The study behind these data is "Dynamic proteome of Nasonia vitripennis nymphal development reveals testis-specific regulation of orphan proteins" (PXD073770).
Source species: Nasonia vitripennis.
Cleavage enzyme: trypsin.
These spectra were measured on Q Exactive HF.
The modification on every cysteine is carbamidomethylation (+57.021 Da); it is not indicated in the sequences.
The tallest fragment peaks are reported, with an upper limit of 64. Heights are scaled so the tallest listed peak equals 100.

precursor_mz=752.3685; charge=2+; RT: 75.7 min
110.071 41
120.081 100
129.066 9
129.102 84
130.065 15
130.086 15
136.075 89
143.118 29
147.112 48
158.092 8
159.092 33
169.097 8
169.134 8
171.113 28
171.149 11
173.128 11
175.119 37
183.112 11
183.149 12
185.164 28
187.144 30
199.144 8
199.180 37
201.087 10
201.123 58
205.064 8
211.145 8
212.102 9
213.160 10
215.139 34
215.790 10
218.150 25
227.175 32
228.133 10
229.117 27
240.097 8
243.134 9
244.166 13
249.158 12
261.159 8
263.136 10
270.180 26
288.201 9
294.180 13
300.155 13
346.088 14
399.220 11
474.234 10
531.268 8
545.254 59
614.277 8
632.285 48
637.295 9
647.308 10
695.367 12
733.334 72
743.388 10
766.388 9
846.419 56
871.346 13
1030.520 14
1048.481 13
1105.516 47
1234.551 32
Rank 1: VGLEGW(ox)LTSPDDAK
Estimated probability: 90%
Error: -1.9 ppm | Bond coverage: 9 of 13 | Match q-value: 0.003 | Protein match: Neprilysin-2 (100115299, A0A7M7H5N6) | Location: 31-44 | Taxon: Nasonia vitripennis | Residues whose order the peaks leave open: V1-L3, P10-D12
Peaks accounted for:
mz,ion
147.112,y1 +K
218.150,y2 +A
545.254,y5 +PDD
632.285,y6 +S
733.334,y7 +T
846.419,y8 +L
1048.481,y9 +W(ox)
1105.516,y10 +G
1234.551,y11 +E
270.180,b3 +VGL
399.220,b4 +E
130.086,y1-NH3
201.123,y2-NH3
614.277,y6-H2O
129.102,a2
143.118,int. GL-CO
171.113,int. GL
187.144,int. LT-CO
215.139,int. LT
243.134,int. LE
300.155,int. GLE
474.234,int. GW(ox)LT
159.092,Imm-W